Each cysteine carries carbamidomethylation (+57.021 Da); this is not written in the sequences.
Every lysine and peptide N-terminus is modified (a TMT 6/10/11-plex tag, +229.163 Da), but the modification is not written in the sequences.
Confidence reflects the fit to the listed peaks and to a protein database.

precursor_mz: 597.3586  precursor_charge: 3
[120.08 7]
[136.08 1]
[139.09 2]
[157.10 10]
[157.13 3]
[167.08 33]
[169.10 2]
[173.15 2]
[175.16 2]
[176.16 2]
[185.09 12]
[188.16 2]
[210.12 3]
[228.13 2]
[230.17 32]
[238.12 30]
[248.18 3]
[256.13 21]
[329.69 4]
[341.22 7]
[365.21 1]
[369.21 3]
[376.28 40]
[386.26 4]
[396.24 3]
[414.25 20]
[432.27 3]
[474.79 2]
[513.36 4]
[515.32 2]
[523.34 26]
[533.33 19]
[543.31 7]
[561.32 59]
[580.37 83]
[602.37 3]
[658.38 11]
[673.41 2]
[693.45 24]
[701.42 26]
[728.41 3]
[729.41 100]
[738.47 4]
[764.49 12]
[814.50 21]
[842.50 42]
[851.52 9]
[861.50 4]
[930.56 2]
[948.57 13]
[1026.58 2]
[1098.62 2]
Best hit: PSFPAIPSALGFK (confidence 99%)
Mods: only the fixed ones
Formula: C81[13C]8H138N16[15N]2O20
Share of listed intensity explained: 92%
Bond coverage: 11 of 12
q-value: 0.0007
Protein: Calpain-2 catalytic subunit (CAPN2, P17655)
Species: Homo sapiens
Peptide ends: one end was not made by the enzyme
Order taken from the database: P1-S2
Assignments:
b5 729.41
y3 580.37
b3 561.32
b6 842.50
y1 376.28
PS-H2O internal 167.08
whole tag 230.17
PSA-H2O internal 238.12
y2 523.34
a5 701.42
y4 693.45
a6 814.50
PSA internal 256.13
b2 414.25
a3 533.33
y7 948.57
PS internal 185.09
y5 764.49
b4 658.38
PS-CO internal 157.10
y6 851.52
immonium F 120.08
b3-H2O 543.31
a2 386.26
b2-H2O 396.24
AIPS internal 369.21
y7-H2O 930.56
y7++ 474.79
b8 1026.58
PA internal 169.10

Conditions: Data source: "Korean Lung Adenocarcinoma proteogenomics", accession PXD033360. Organism of origin: Homo sapiens. Recorded for this sample: material: lung tissue; clinical group: never-smoker lung adenocarcinoma without EGFR or ALK alteration; extract: tryptic peptides, high-pH reversed-phase fraction, global proteome; fraction: 5. The sample was digested using trypsin. How were the spectra acquired? On Q Exactive, using HCD.